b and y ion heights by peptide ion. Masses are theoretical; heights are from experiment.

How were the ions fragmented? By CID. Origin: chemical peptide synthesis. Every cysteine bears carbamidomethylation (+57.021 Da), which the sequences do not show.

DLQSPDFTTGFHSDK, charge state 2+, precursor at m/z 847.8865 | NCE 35
349.17 7 y3
357.18 9 b3
444.21 17 b4
486.23 12 y4
626.29 15 y11++
633.30 4 y5
656.29 3 b6
669.80 26 y12++
690.32 13 y6
717.32 5 b13++
733.83 13 y13++
790.37 23 y14++
791.37 18 y7
803.36 4 b7
892.42 19 y8
904.40 4 b8
1005.45 2 b9
1039.48 24 y9
1154.51 6 y10
1209.54 5 b11
1251.56 100 y11
1338.60 49 y12
1346.60 9 b12
1433.63 3 b13
1466.65 1 y13
1548.66 3 b14

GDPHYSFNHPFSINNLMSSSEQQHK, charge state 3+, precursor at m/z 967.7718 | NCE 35
756.36 12 y6
843.40 25 y7
864.38 12 b15++
920.92 37 b16++
923.94 87 y16++
930.43 62 y8
986.44 25 b17++
992.47 12 y17++
1029.96 12 b18++
1049.49 25 y18++
1055.43 25 b9
1061.47 62 y9
1123.03 25 y19++
1166.54 75 y20++
1174.55 12 y10
1248.07 100 y21++
1309.57 12 b23++

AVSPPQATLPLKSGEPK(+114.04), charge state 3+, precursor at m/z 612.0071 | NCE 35
258.14 5 b3
358.21 11 y2
485.27 5 y8++
592.34 3 y10++
631.30 1 y5
691.89 2 y12++
738.91 3 b15++
740.41 10 y13++
787.43 1 b16++
788.94 61 y14++
832.45 100 y15++
865.48 1 b9
969.54 3 y8

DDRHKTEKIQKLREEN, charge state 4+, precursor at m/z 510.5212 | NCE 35
231.06 4 b2
262.10 4 y2
263.48 4 y6+++
326.66 100 b5++
343.86 7 y8+++
377.19 7 b6++
387.16 14 b3
394.72 4 y6++
429.57 4 y10+++
441.71 7 b7++
458.75 11 y7++
460.58 21 b11+++
463.26 14 y11+++
498.28 82 b12+++
524.22 29 b4
547.25 14 y4
551.64 11 y13+++
562.30 11 b9++
579.34 11 y9++
593.33 64 b14+++
603.67 7 y14+++
626.33 21 b10++
636.34 43 b15+++
643.86 46 y10++
652.32 14 b5
660.33 29 y5
690.37 4 b11++
694.38 100 y11++
758.43 11 y12++
788.43 14 y6

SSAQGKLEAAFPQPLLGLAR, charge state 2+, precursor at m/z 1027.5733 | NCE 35
374.17 1 b4
416.26 4 y4
529.35 3 y5
559.28 3 b6
627.37 2 y12++
672.37 11 b7
739.48 18 y7
801.41 12 b8
812.48 5 y15++
819.95 2 b16++
840.99 8 y16++
867.54 3 y8
872.45 12 b9
905.02 5 y17++
940.54 6 y18++
943.48 22 b10
964.59 100 y9
984.06 2 y19++
1090.55 39 b11
1111.66 50 y10
1182.70 30 y11
1187.61 2 b12
1253.74 30 y12
1315.66 9 b13
1382.78 30 y13
1495.86 25 y14
1525.80 2 b15
1638.89 5 b16
1680.98 3 y16
1809.04 1 y17
1880.08 3 y18

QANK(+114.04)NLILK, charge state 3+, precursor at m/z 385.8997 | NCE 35
147.11 20 y1
187.14 2 y3++
200.10 3 b2
243.69 6 y4++
260.20 47 y2
278.65 3 b4++
300.71 3 y5++
314.15 5 b3
335.67 2 b5++
373.28 100 y3
392.21 2 b6++
421.78 9 y6++
448.75 9 b7++
478.80 8 y7++
486.36 29 y4
505.29 6 b8++
514.32 2 y8++
600.41 12 y5

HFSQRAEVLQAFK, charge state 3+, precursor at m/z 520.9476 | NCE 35
285.13 18 b2
294.18 5 y2
303.68 1 y5++
328.67 7 b5++
365.22 3 y3
417.74 1 y7++
428.71 8 b7++
478.24 6 b8++
493.28 2 y4
500.23 2 b4
531.31 2 y9++
534.78 8 b9++
595.34 3 y10++
598.81 25 b10++
606.36 2 y5
634.33 52 b11++
638.85 87 y11++
705.43 5 y6
707.86 17 b12++
712.39 100 y12++
905.51 2 y8

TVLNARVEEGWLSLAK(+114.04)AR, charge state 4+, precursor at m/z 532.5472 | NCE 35
201.12 5 b2
246.16 2 y2
336.71 1 y5++
380.23 2 y6++
436.77 1 y7++
488.29 7 y3
506.77 3 b9++
559.33 10 y4
567.31 2 y14+++
605.33 7 y15+++
628.33 7 b11++
643.02 100 y16+++
672.42 3 y5
676.04 2 y17+++
684.87 4 b12++
728.38 3 b13++
759.45 5 y6
820.44 1 b15++

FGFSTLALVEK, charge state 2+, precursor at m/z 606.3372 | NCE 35
205.10 14 b2
276.16 16 y2
352.17 27 b3
375.22 35 y3
439.20 15 b4
488.31 36 y4
504.29 34 y9++
540.25 11 b5
559.34 71 y5
653.33 16 b6
672.43 56 y6
724.37 14 b7
773.48 59 y7
837.45 15 b8
860.51 100 y8
936.52 19 b9
1007.58 40 y9
1064.60 17 y10
1065.56 19 b10

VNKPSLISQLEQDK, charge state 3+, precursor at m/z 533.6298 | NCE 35
214.12 7 b2
262.14 9 y2
263.65 1 b5++
316.67 7 y5++
320.19 2 b6++
342.21 8 b3
376.74 29 b7++
380.70 9 y6++
390.20 18 y3
420.25 17 b8++
424.21 65 y7++
439.27 2 b4
480.75 20 y8++
484.28 33 b9++
519.24 100 y4
540.82 4 b10++
580.81 2 y10++
605.35 10 b11++
629.34 23 y11++
632.33 78 y5
639.38 37 b6
669.37 10 b12++
693.39 35 y12++
726.89 16 b13++
750.41 25 y13++
752.47 56 b7
760.38 25 y6
839.50 9 b8
847.42 62 y7
960.50 2 y8
967.56 8 b9

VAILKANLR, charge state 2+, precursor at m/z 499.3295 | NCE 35
171.11 12 b2
175.12 5 y1
263.19 1 b5++
284.20 31 b3
288.20 5 y2
298.71 2 b6++
301.19 4 y5++
355.73 4 b7++
357.73 16 y6++
397.28 9 b4
402.25 3 y3
412.27 6 b8++
414.28 100 y7++
449.80 42 y8++
473.28 11 y4
525.38 3 b5
601.38 63 y5
710.46 3 b7
714.46 59 y6
823.54 3 b8
827.55 15 y7
898.58 2 y8